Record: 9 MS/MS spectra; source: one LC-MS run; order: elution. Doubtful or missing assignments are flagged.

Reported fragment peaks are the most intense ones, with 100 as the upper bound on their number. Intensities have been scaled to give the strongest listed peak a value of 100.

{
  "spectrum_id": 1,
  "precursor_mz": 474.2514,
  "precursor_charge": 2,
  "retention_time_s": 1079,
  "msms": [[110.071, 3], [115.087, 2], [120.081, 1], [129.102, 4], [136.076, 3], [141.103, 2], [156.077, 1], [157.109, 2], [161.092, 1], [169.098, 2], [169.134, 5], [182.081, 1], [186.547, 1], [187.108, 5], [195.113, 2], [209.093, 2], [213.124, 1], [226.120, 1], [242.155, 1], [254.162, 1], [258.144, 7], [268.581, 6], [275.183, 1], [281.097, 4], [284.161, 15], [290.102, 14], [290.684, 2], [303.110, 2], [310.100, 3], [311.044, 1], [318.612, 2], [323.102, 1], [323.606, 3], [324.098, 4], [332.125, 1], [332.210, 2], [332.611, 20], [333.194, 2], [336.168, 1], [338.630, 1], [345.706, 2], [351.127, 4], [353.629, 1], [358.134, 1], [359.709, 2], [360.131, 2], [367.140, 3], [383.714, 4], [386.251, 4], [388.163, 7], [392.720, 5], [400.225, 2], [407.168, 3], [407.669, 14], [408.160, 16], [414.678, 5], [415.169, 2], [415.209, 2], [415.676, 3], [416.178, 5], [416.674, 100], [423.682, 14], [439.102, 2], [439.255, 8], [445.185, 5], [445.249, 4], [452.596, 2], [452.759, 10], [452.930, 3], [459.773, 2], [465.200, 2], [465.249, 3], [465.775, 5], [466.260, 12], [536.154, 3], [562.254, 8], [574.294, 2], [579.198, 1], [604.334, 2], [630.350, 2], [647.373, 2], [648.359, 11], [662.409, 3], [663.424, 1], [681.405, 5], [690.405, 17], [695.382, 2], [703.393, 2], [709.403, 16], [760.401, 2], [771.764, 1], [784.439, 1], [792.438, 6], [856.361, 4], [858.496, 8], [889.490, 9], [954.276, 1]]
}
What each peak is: 136.076: immonium Y, 182.081: y1, 242.155: b4 2+, 290.684: b5 2+, 383.714: b7 2+, 386.251: b3, 465.200: y4, 465.249: precursor-H2O 2+, 562.254: y5, 681.405: a6, 709.403: b6
Peptide call: RTKPPEGY
Probability: 90%
Competing matches: none
Cleavages seen: 5 of 7; Measured neutral mass: 946.488 Da

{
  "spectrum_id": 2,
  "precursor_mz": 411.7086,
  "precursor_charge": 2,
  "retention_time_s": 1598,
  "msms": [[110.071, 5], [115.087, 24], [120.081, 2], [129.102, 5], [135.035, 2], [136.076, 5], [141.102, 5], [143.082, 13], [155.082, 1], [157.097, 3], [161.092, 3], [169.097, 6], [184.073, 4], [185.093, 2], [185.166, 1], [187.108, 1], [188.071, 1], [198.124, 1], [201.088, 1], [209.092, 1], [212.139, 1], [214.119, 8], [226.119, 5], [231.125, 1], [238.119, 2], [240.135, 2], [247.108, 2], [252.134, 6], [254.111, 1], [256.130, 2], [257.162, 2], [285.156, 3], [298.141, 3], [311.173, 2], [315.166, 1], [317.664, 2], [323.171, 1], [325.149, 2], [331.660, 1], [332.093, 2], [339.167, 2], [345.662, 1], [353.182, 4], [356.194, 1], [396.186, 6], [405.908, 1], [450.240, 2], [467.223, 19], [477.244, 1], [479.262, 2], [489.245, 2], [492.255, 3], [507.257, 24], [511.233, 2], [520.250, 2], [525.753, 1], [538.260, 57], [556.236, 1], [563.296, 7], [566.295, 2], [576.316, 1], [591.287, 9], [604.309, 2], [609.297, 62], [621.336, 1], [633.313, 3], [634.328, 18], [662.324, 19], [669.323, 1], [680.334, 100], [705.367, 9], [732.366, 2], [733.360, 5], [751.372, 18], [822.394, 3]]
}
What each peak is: 115.087: a2, 136.076: immonium Y, 143.082: b2, 214.119: b3, 238.119: y2, 257.162: a4, 285.156: b4, 325.149: y3, 356.194: b5, 396.186: y4, 467.223: y5, 520.250: y6-H2O, 538.260: y6, 591.287: y7-H2O, 609.297: y7, 662.324: y8-H2O, 680.334: y8, 733.360: y9-H2O, 751.372: y9
Peptide call: AAAAAAASGY-[Amidated]
Probability: 99%
Competing matches: none
Cleavages seen: 8 of 9; Measured neutral mass: 821.403 Da

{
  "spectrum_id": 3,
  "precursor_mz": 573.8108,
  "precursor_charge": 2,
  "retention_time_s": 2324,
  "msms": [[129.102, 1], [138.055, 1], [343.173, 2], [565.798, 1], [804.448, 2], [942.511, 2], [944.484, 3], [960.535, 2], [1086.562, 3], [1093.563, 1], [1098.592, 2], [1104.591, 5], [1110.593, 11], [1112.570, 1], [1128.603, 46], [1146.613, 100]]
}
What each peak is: 343.173: b3, 804.448: y6, 942.511: b8, 1146.613: precursor
Peptide call: RADSRRSLW
Probability: 90%
Competing matches: none
Cleavages seen: 2 of 8; Measured neutral mass: 1145.607 Da

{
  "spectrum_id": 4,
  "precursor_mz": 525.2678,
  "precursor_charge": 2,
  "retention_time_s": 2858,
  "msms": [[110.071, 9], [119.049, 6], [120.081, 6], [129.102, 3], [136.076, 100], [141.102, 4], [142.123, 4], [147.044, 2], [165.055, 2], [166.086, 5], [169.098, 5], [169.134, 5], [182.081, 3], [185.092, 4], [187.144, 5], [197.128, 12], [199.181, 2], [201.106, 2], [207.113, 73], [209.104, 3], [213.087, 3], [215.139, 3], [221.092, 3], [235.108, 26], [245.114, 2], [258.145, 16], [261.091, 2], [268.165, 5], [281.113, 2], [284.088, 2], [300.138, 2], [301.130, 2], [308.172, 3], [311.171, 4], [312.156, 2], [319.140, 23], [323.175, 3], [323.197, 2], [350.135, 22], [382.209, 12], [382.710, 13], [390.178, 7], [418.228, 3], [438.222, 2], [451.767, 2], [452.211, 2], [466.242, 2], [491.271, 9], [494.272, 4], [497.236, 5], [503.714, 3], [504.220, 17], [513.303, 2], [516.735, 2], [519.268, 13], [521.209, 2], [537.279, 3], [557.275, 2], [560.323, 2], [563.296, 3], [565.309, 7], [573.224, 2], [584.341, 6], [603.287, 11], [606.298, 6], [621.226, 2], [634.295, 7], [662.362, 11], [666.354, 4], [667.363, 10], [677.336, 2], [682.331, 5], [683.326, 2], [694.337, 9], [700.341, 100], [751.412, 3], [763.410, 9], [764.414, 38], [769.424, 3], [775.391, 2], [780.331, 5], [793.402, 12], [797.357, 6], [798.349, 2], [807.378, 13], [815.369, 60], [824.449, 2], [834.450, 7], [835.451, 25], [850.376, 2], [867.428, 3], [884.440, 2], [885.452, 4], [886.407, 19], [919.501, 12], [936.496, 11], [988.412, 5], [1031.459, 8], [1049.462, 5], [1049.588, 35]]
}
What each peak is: 120.081: immonium F, 166.086: y1, 281.113: y2, 513.303: b5, 584.341: b6, 751.412: b8-H2O, 769.424: b8, 867.428: b9-NH3, 884.440: b9
Peptide call: KALEAAGQDF
Probability: 90%
Competing matches: none
Cleavages seen: 4 of 9; Measured neutral mass: 1048.521 Da
Probable co-eluting peptide: YADPVNAHY, 2+, precursor 525.24. Ions: 182.081: y1, 235.108: b2, 319.140: y2, 350.135: b3, 390.178: y3, 504.220: y4, 603.287: y5, 700.341: y6, 815.369: y7, 886.407: y8

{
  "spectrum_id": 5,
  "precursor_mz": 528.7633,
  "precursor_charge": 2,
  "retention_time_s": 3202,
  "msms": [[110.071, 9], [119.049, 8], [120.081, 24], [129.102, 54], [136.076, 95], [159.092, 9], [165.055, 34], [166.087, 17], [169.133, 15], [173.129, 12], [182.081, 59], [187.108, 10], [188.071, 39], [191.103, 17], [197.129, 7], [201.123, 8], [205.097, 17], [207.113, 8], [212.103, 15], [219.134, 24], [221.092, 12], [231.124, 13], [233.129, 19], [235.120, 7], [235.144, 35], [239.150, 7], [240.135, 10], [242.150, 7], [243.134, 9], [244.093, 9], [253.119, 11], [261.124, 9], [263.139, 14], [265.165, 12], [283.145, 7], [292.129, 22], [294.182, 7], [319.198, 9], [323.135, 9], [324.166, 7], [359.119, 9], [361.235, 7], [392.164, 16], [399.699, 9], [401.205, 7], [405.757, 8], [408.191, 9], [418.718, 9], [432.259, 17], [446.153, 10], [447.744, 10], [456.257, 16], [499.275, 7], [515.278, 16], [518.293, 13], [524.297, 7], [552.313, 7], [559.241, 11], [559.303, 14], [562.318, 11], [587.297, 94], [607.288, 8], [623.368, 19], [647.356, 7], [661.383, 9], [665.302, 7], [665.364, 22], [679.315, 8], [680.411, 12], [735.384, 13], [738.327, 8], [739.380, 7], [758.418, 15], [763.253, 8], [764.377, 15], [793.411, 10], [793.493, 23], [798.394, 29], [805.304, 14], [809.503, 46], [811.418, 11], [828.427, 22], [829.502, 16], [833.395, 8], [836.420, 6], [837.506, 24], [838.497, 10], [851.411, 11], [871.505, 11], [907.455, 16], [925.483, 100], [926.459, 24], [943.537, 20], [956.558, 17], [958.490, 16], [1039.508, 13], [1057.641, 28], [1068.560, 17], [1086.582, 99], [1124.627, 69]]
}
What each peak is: 120.081: immonium F, 136.076: immonium Y, 221.092: y2, 235.144: a2, 263.139: b2, 292.129: y3, 836.420: b7, 907.455: b8
Peptide call: VYQFQVAAM
Probability: 85%
Competing matches: none
Cleavages seen: 4 of 8; Measured neutral mass: 1055.512 Da

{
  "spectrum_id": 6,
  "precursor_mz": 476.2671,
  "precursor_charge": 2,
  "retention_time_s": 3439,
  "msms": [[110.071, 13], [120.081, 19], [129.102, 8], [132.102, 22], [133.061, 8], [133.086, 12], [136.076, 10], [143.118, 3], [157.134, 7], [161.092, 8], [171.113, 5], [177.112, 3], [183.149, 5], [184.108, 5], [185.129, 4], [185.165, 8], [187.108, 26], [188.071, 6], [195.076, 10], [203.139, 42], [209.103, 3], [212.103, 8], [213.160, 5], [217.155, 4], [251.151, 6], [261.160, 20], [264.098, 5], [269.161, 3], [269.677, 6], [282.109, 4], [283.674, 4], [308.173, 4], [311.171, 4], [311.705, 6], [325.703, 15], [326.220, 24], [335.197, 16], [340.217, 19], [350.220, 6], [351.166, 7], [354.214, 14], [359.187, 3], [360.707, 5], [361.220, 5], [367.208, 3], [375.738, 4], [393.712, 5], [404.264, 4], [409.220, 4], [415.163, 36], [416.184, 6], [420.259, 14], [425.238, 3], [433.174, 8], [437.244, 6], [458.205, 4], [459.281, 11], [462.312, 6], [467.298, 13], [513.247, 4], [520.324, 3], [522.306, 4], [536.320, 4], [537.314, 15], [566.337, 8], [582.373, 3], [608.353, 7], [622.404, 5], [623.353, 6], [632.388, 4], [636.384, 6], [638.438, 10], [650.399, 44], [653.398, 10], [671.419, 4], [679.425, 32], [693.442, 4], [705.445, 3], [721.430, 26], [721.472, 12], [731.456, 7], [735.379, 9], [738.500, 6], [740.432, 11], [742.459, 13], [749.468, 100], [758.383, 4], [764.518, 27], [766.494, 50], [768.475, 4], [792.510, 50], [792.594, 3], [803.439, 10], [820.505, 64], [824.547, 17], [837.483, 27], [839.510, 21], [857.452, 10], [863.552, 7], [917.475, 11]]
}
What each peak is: 110.071: immonium H, 184.108: a2, 195.076: b2-NH3, 212.103: b2, 217.155: y2, 282.109: b3-NH3, 354.214: y3, 359.187: b7-H2O 2+, 467.298: y4, 653.398: y6, 735.379: b7, 740.432: y7, 837.483: y8
Peptide call: NPSSVIHVV
Probability: 90%
Competing matches: none
Cleavages seen: 6 of 8; Measured neutral mass: 950.520 Da

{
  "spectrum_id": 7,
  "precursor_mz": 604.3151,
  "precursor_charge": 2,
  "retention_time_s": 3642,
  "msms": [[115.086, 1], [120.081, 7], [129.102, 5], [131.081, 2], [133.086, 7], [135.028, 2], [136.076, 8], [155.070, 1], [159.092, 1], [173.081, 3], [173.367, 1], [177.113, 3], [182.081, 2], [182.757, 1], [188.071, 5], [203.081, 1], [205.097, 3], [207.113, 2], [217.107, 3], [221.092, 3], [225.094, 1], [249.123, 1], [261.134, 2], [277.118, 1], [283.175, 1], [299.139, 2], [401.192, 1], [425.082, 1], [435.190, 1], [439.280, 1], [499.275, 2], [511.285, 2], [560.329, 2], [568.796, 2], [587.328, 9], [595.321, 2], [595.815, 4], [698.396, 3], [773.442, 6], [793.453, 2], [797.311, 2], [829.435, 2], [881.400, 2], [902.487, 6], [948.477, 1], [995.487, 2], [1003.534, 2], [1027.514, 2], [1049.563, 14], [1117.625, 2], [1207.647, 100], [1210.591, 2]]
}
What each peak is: 120.081: immonium F, 131.081: a2, 159.092: immonium W, 205.097: y1, 435.190: b4, 560.329: y4, 568.796: y9 2+, 773.442: y6, 902.487: y7, 1003.534: b9, 1049.563: y8
Peptide call: ASFENVRAKW
Probability: 99%
Competing matches: none
Cleavages seen: 6 of 9; Measured neutral mass: 1206.616 Da

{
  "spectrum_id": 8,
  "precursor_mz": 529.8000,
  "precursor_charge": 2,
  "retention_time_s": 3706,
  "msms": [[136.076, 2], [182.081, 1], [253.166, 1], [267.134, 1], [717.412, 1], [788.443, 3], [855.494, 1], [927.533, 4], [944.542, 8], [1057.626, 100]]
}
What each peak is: 717.412: y7, 927.533: y9
Peptide call: MPLLKSEVAA
Probability: 60%
Competing matches: none
Measured neutral mass: 1057.585 Da

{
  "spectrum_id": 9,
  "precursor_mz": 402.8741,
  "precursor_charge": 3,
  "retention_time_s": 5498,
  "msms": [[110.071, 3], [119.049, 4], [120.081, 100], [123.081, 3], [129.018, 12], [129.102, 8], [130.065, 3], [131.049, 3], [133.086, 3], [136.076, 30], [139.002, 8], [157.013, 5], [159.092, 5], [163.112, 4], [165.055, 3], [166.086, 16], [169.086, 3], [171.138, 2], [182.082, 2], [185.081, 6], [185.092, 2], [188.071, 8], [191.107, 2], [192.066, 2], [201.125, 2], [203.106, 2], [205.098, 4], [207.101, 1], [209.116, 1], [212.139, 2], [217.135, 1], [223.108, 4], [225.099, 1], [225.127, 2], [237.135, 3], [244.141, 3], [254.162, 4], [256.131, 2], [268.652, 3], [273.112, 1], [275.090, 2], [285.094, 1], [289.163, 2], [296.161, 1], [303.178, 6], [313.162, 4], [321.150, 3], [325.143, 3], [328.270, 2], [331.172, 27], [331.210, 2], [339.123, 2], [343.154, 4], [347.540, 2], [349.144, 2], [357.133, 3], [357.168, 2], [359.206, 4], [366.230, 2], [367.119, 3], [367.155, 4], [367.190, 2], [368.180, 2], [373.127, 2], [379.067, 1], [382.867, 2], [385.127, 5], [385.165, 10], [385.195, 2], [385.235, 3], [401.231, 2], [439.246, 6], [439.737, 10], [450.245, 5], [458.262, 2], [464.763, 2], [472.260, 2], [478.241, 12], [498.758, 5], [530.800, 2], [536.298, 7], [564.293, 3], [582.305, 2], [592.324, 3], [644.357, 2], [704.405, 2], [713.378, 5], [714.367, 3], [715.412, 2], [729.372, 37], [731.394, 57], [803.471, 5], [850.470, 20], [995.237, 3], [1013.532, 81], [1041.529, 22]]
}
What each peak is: 120.081: immonium F, 136.076: immonium Y, 166.086: y1, 244.141: b2, 254.162: int(PR), 303.178: a3, 313.162: b3-H2O, 331.172: b3, 401.231: int(FPR), 439.737: b7 2+, 450.245: a4, 478.241: b4, 564.293: int(PRFY), 713.378: b6-H2O, 714.367: b6-NH3, 729.372: y5, 731.394: b6, 1013.532: a8, 1041.529: b8
Peptide call: RSSFPRFYF
Probability: 99%
Competing matches: none
Cleavages seen: 6 of 8; Measured neutral mass: 1205.600 Da

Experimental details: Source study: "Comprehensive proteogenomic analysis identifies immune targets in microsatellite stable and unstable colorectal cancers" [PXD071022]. Taxon: Homo sapiens. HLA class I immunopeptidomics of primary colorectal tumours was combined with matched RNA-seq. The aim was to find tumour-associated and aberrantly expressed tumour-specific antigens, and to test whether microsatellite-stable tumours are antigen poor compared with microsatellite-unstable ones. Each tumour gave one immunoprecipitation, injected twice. Experimental condition: material: primary tumor tissue (colon); clinical group: colorectal adenocarcinoma; extract: HLA class I peptides (W6/32 immunoprecipitation). Data were acquired on peptides that had not been treated with a protease. These spectra were measured on Orbitrap Ascend.